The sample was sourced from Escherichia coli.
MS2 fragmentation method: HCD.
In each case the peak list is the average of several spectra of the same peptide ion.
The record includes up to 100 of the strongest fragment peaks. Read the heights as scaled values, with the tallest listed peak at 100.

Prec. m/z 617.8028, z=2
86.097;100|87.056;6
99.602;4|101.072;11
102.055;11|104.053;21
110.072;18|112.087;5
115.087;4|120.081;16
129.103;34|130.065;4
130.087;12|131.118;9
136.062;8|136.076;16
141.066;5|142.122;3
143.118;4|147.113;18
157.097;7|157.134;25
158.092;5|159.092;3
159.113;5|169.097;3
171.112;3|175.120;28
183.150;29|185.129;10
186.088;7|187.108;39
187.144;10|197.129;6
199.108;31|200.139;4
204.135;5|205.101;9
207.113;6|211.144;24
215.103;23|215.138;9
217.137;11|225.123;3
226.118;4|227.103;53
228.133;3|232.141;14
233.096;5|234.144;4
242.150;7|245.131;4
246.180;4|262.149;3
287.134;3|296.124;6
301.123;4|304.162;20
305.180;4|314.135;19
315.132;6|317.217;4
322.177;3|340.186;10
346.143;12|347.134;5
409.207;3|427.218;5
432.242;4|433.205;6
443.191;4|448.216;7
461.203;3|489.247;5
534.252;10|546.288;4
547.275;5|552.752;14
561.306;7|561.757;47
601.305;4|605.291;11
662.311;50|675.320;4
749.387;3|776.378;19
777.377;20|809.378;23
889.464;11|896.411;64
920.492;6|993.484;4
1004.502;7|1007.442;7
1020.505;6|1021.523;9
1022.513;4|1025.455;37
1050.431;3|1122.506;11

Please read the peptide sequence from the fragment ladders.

Taking the precursor at m/z 617.8028 with its charge of 2+, we get a neutral mass of 1233.591 Da.

With water plus a proton (19.018) as the starting point, the y ladder from the C-terminus reads:
y1 147.113: +128.095 = K
y2 246.180: +99.067 = V
y3 317.217: +71.037 = A
y4 432.242: +115.025 = D
y5 547.275: +115.033 = D
y7 776.378: +229.103 = possibly Q + T
y8 889.464: +113.086 = L/I
y9 1020.505: +131.041 = M
Last y ion to whole peptide (MH+): 214.09 = possibly D + V

b series (read from the N-terminus; start 1.007, a proton):
b2 215.103: +214.096 = possibly D + V
b3 346.143: +131.040 = M

Partial sequence: [214.096]ML[229.103]DDAVK. I and L are not distinguished.

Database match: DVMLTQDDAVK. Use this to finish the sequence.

DV accounts for the 214.096 gap (calc. 214.095).
TQ accounts for the 229.103 gap (calc. 229.106).
Total: 1233.591 Da calculated, 1233.591 Da from the precursor.

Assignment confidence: 0.99
Identified fragments: 86.097 -> immonium L/I, 187.108 -> a(2), 129.103 -> y(1)-H2O, 215.103 -> b(2), 104.053 -> immonium M, 776.378 -> y(7), 147.113 -> y(1), 130.087 -> y(1)-NH3, 346.143 -> b(3), 101.072 -> immonium Q, 889.464 -> y(8), 1020.505 -> y(9), 547.275 -> y(5), 246.180 -> y(2), 432.242 -> y(4), 317.217 -> y(3)